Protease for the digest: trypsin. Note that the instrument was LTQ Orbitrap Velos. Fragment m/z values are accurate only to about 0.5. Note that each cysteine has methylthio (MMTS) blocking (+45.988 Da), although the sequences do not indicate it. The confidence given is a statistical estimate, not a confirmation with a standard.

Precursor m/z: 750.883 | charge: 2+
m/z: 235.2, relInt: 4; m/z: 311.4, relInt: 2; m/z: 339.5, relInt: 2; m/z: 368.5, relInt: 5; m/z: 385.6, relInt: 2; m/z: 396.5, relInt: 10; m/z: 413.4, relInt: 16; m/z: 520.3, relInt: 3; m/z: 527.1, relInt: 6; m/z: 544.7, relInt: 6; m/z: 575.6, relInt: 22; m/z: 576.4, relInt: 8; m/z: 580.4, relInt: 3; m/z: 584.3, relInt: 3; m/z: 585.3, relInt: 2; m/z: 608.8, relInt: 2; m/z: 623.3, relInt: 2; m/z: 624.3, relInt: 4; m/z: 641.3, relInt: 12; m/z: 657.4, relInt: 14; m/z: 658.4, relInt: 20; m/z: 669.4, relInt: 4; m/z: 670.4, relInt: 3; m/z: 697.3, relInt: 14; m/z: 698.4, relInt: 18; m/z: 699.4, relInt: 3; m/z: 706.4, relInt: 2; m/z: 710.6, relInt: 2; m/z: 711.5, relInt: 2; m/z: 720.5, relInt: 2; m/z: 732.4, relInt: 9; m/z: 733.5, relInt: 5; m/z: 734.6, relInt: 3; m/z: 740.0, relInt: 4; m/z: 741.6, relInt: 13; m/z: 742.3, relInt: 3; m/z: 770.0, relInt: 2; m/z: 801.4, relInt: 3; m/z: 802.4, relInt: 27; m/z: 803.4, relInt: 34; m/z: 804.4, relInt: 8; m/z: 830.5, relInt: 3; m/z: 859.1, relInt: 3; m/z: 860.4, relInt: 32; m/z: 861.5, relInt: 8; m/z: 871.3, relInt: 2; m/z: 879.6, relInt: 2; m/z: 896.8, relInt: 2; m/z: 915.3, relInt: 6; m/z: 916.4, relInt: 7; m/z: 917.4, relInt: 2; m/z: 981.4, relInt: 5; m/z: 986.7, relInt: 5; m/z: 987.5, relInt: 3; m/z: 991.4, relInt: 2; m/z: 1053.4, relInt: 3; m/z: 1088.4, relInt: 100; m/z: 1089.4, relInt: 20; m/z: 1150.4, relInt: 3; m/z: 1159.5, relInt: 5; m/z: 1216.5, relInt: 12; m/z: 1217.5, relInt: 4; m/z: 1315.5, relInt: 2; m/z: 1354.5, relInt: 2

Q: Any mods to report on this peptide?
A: Modifications to report: none.

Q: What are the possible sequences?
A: GQVGAPMPGSVMEIK - near certain, 98%

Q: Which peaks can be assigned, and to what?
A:
* 520.3 = y4
* 706.4 = y6 +SV
* 860.4 = y8 +PG
* 991.4 = y9 +M
* 1088.4 = y10 +P
* 544.7 = y10++
* 1159.5 = y11 +A
* 580.4 = y11++
* 1216.5 = y12 +G
* 608.8 = y12++
* 1315.5 = y13 +V
* 658.4 = y13++
* 413.4 = b5
* 641.3 = b7 +PM
* 981.4 = b11
* 1354.5 = b14 +MEI
* 623.3 = b7-H2O
* 624.3 = b7-NH3
* 741.6 = p-H2O++
* 861.5 = y8 M+1
* 1089.4 = y10 M+1
* 1217.5 = y12 M+1

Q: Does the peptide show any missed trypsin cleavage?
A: Missed sites: 0.

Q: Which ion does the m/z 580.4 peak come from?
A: For m/z 580.4, the assignment is y11++: the last 11 residues (APMPGSVMEIK), charge 2+.

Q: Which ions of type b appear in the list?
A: b5, b7, b11 and b14.